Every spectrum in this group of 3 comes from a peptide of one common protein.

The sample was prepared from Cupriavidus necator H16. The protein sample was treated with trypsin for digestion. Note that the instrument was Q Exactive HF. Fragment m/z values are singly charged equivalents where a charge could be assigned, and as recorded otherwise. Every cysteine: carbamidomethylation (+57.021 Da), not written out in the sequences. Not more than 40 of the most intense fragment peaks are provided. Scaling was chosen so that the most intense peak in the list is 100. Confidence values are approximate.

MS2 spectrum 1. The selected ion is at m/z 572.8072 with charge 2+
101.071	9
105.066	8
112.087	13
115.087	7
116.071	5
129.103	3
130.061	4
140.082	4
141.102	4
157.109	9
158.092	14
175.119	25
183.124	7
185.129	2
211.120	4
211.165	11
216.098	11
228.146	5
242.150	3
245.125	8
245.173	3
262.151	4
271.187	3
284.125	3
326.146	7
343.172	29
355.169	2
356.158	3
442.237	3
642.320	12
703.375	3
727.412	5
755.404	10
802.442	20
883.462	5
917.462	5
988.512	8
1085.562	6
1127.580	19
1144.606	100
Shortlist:
* RADVEALQSR, probability 99%
Annotation: 101.071 = Imm-Q, 112.087 = Imm-R-NH3, 157.109 = y1-H2O, 158.092 = y1-NH3, 175.119 = y1, 211.120 = b2-NH3, 228.146 = b2, 245.125 = y2-NH3, 262.151 = y2, 326.146 = b3-NH3, 343.172 = b3, 442.237 = b4, 642.320 = b6, 703.375 = y6, 727.412 = a7, 755.404 = b7, 802.442 = y7, 883.462 = b8, 917.462 = y8, 988.512 = y9, 1144.606 = parent

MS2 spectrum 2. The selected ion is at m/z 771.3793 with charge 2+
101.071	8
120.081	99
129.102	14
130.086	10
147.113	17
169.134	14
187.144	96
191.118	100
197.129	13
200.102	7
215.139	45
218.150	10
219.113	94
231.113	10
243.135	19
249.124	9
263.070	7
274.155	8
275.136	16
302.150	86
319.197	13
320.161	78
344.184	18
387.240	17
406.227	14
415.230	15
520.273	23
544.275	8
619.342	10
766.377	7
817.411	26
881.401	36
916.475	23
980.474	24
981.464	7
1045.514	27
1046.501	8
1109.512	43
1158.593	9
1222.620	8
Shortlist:
* AFTIEVDM(ox)VNSTAK, probability 99%
Annotation: 120.081 = Imm-F, 129.102 = y1-H2O, 130.086 = y1-NH3, 147.113 = y1, 187.144 = TI-CO internal, 191.118 = a2, 197.129 = TI-H2O internal, 215.139 = TI internal, 218.150 = y2, 219.113 = b2, 231.113 = FT-H2O internal, 243.135 = IE internal, 249.124 = FT internal, 263.070 = DM(ox) internal, 302.150 = b3-H2O, 319.197 = y3, 320.161 = b3, 344.184 = TIE internal, 406.227 = y4, 415.230 = b4-H2O, 520.273 = y5, 544.275 = b5-H2O, 619.342 = y6, 766.377 = y7, 817.411 = y8-CH4SO, 881.401 = y8, 916.475 = y9-CH4SO, 980.474 = y9, 1045.514 = y10-CH4SO, 1109.512 = y10

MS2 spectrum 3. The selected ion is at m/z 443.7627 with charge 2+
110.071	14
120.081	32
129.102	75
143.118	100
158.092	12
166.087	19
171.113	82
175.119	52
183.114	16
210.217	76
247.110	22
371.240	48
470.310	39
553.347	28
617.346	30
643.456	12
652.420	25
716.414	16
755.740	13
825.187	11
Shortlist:
* VAVM(ox)VPVR, probability 99%
Annotation: 143.118 = a2, 158.092 = y1-NH3, 171.113 = b2, 175.119 = y1, 247.110 = VM(ox) internal, 371.240 = y3, 470.310 = y4, 553.347 = y5-CH4SO, 617.346 = y5, 652.420 = y6-CH4SO, 716.414 = y6

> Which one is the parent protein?
Flp pilus assembly protein CpaB (cpaB3, Q0KCZ7).

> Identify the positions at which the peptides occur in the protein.
VAVMVPVR (57-64), RADVEALQSR (117-126), AFTIEVDMVNSTAK (138-151).

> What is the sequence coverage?
32 of 343 amino acid residues (9%).